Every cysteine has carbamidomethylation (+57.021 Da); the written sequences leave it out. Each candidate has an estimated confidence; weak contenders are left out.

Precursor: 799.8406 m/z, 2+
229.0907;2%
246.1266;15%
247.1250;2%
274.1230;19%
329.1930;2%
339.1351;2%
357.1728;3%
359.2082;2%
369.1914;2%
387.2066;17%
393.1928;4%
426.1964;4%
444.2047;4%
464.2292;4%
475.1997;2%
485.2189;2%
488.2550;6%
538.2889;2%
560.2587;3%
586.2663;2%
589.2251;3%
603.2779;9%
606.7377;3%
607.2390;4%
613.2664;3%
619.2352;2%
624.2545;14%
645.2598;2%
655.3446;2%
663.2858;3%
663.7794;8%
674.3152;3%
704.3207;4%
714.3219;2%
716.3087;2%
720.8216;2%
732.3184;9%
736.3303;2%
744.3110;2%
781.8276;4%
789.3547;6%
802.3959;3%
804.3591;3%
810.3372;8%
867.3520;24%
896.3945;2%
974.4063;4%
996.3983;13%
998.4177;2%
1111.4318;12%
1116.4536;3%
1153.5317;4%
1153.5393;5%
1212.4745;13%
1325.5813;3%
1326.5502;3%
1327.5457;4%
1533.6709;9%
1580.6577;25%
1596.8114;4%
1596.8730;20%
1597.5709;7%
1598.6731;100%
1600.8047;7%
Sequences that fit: {"CILTDEGWCAM[+15.9949]AR": "99%"}
Intensity explained: 64% | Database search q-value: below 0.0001 | Protein's organism: Akkermansia muciniphila | Order not shown by the fragments: C1-I2, M11-R13
Explained peaks: y3 +M[+15.9949]AR (393.1928), y4 +A (464.2292), y5 +C (624.2545), y6 +W (810.3372), y7 +G (867.3520), y8 +E (996.3983), y9 +D (1111.4318), y10 +T (1212.4745), y10++ (606.7377), y11 +L (1325.5813), y11++ (663.2858), b2 +CI (274.1230), b3 +L (387.2066), b4 +T (488.2550), b5 +D (603.2779), b6 +E (732.3184), b7 +G (789.3547), y3-CH4SO (329.1930), y5-CH4SO (560.2587), y5-NH3 (607.2390), b3-H2O (369.1914), b6-H2O (714.3219), a2 (246.1266), a3 (359.2082), prec (1598.6731)

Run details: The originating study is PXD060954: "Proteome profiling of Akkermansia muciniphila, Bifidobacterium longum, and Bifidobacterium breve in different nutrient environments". Organism: Akkermansia muciniphila ATCC BAA-835. Recorded for this sample: strain: ATCC BAA-835; treatment: monoculture; medium: BHI base medium; material: cell pellet; time: 24 h. Proteins were proteolysed with trypsin. The spectra were recorded on timsTOF Pro.